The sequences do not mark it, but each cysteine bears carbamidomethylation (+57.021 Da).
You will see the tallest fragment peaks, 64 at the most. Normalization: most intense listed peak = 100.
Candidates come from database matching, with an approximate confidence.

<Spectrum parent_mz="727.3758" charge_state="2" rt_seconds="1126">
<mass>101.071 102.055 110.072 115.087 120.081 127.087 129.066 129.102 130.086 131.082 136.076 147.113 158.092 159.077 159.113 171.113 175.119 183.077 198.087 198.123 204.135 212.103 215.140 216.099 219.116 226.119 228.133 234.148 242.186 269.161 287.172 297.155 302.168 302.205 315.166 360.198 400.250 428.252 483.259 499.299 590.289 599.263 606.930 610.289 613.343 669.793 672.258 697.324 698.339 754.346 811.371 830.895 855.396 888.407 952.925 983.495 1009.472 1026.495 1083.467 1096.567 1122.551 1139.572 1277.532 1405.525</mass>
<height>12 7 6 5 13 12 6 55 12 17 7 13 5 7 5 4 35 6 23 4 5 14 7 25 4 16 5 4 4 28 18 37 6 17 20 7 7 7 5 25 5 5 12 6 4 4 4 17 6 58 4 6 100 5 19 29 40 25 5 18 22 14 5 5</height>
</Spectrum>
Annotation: {"y1": 175.12, "y5": 610.29, "y6": 697.32, "y7": 754.35, "y8": 855.40, "y9": 1026.50, "y10": 1139.57, "b2": 129.07, "b3": 216.10, "b4": 315.17, "b5": 428.25, "y1-NH3": 158.09, "y9-NH3": 1009.47, "y10-NH3": 1122.55, "b3-H2O": 198.09, "b4-H2O": 297.16, "a2": 101.07, "a4": 287.17, "int(TG-CO)": 131.08, "int(TG)": 159.08, "Y immonium": 136.08}
Match: AGSVIK[+43.0058]TGSGSQYR (prob. 90%)
Mods: carbamylation on K6 | Formula: C60H100N20O22 | Theoretical neutral mass: 1452.7321 Da | Precursor error: +3.4 ppm | Matched intensity: 54% | Bond coverage: 9 of 13 | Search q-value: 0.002 | Measured neutral mass: 1452.737 Da

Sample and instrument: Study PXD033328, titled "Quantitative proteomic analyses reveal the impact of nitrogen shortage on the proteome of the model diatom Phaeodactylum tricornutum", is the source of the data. Species sampled: Phaeodactylum tricornutum. Conditions of this sample: strain: Pt1 CCMP2561; material: cells; time: 7 days. Enzyme used for proteolysis: trypsin. Fragmentation by HCD; spectra measured on Q Exactive HF.